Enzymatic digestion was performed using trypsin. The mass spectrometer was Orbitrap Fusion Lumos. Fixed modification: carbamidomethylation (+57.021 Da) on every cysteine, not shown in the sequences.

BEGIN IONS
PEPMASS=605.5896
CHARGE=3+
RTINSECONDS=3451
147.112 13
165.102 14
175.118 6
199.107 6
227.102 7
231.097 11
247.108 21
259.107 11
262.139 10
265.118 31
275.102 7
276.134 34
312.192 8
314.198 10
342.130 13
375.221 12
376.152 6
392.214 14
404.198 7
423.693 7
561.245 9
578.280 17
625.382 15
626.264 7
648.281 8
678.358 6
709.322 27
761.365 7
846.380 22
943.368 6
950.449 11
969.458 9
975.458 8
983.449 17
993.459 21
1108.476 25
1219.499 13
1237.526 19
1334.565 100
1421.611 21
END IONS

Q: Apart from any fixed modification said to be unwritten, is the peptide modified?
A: No, there is none to report.

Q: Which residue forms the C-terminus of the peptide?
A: Residue: lysine (K).

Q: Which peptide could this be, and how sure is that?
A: EYTSPEDFHMADGSTK
Conf.: 99%

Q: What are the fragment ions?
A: 147.112 -> y1, 199.107 -> internal PE-28, 227.102 -> internal PE, 265.118 -> a2, 275.102 -> b2-18, 342.130 -> internal PED, 376.152 -> b3-18, 392.214 -> y4, 423.693 -> y8(2+), 561.245 -> y6-17, 578.280 -> y6, 709.322 -> y7, 846.380 -> y8, 993.459 -> y9, 1108.476 -> y10, 1219.499 -> y11-18, 1237.526 -> y11, 1334.565 -> y12, 1421.611 -> y13

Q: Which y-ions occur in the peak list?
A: y1, y4, y6, y7, y8, y9, y10, y11, y12 and y13.